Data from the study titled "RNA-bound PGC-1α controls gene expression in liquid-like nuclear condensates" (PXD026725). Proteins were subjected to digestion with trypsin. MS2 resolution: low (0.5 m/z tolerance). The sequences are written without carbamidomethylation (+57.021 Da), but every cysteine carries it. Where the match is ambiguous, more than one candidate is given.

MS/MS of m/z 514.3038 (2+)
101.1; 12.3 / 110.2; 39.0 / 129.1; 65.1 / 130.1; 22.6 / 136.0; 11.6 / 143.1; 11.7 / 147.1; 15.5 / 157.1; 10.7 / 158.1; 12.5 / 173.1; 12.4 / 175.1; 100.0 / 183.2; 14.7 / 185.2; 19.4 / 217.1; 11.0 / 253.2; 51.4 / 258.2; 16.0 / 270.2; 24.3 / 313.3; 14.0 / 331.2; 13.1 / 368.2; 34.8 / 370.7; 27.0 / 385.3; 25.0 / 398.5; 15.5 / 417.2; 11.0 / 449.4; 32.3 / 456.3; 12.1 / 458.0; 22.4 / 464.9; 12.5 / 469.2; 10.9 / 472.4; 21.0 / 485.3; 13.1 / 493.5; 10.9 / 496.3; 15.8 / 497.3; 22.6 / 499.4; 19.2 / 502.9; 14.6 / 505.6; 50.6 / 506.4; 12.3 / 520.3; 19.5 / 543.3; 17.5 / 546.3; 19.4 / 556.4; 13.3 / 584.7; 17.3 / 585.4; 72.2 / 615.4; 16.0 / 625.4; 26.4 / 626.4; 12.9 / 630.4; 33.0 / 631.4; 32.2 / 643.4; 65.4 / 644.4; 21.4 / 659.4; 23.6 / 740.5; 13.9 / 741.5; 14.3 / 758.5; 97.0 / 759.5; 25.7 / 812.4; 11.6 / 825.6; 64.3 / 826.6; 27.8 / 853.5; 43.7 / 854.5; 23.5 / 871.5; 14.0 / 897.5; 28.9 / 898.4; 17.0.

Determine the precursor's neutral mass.
The calculation (m/z − 1.00728) × 2 returns 1026.593 Da.

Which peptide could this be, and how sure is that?
IRQSASPLR
Match confidence: secure, 99%

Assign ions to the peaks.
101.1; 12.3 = unknown / 110.2; 39.0 = unknown / 129.1; 65.1 = unknown / 130.1; 22.6 = unknown / 136.0; 11.6 = unknown / 143.1; 11.7 = unknown / 147.1; 15.5 = unknown / 157.1; 10.7 = unknown / 158.1; 12.5 = y1-NH3 / 173.1; 12.4 = unknown / 175.1; 100.0 = y1 / 183.2; 14.7 = unknown / 185.2; 19.4 = unknown / 217.1; 11.0 = unknown / 253.2; 51.4 = b2-NH3 / 258.2; 16.0 = unknown / 270.2; 24.3 = b2 / 313.3; 14.0 = unknown / 331.2; 13.1 = unknown / 368.2; 34.8 = y3-NH3 / 370.7; 27.0 = unknown / 385.3; 25.0 = y3 / 398.5; 15.5 = unknown / 417.2; 11.0 = unknown / 449.4; 32.3 = unknown / 456.3; 12.1 = unknown / 458.0; 22.4 = y8++ / 464.9; 12.5 = unknown / 469.2; 10.9 = unknown / 472.4; 21.0 = y4 / 485.3; 13.1 = b4 / 493.5; 10.9 = unknown / 496.3; 15.8 = unknown / 497.3; 22.6 = unknown / 499.4; 19.2 = unknown / 502.9; 14.6 = unknown / 505.6; 50.6 = precursor-H2O++ / 506.4; 12.3 = unknown / 520.3; 19.5 = unknown / 543.3; 17.5 = y5 / 546.3; 19.4 = unknown / 556.4; 13.3 = b5 / 584.7; 17.3 = unknown / 585.4; 72.2 = unknown / 615.4; 16.0 = a6 / 625.4; 26.4 = b6-H2O / 626.4; 12.9 = unknown / 630.4; 33.0 = y6 / 631.4; 32.2 = unknown / 643.4; 65.4 = b6 / 644.4; 21.4 = b6 isotope / 659.4; 23.6 = unknown / 740.5; 13.9 = b7 / 741.5; 14.3 = y7-NH3 / 758.5; 97.0 = y7 / 759.5; 25.7 = y7 isotope / 812.4; 11.6 = unknown / 825.6; 64.3 = unknown / 826.6; 27.8 = unknown / 853.5; 43.7 = b8 / 854.5; 23.5 = b8 isotope / 871.5; 14.0 = unknown / 897.5; 28.9 = y8-NH3 / 898.4; 17.0 = y8-NH3 isotope.

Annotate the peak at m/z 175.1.
m/z 175.1 represents y1, namely the last residue (R), charge 1+.

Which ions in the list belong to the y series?
y1, y3, y4, y5, y6, y7 and y8.

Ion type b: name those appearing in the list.
b2, b4, b5, b6, b7 and b8.